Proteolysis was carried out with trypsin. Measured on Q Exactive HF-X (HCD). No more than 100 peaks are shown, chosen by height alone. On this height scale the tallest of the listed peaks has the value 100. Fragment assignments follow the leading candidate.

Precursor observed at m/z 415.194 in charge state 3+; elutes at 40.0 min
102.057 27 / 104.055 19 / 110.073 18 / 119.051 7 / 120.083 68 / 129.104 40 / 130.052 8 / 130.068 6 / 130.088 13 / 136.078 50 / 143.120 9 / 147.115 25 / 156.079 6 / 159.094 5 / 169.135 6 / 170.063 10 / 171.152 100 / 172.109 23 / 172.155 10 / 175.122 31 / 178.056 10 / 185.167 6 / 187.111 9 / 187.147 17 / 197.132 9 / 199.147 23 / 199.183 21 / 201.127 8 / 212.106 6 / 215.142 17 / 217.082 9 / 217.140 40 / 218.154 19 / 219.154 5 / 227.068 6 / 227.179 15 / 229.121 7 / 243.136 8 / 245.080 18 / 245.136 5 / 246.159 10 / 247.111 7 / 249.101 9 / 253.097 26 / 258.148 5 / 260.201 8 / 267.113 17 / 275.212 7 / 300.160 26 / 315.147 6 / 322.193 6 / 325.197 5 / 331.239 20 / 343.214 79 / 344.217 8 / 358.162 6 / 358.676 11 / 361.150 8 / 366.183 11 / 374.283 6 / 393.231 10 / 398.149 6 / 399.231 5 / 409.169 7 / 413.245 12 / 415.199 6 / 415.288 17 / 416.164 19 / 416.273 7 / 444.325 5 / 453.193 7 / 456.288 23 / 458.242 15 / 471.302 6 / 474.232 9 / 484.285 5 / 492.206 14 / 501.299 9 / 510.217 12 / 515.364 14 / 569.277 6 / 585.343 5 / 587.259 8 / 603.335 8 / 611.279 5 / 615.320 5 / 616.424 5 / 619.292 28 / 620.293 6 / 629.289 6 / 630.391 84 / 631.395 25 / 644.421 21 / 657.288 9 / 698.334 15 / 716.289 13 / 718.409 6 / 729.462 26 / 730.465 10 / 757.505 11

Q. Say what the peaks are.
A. [(175.122, "y1"), (246.159, "y2"), (343.214, "y3"), (172.109, "y3 2+"), (458.242, "y4"), (267.113, "b2"), (453.193, "b3"), (510.217, "b4"), (657.288, "b5"), (569.277, "y5-H2O"), (358.676, "y6-H2O 2+"), (249.101, "b2-H2O"), (492.206, "b4-H2O"), (102.057, "a1"), (629.289, "a5"), (110.073, "imm H"), (120.083, "imm F"), (159.094, "imm W"), (344.217, "y3 13C")]

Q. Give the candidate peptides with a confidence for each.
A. EHWGFEDPAR
ID confidence: 0.99

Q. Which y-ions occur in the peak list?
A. y1, y2, y3 and y4.

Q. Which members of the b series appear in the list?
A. b2, b3, b4 and b5.

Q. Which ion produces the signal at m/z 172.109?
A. The peak at m/z 172.109 is the ion y3 2+, which here means the last 3 residues (PAR), charge 2+.

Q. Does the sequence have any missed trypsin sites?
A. None were missed.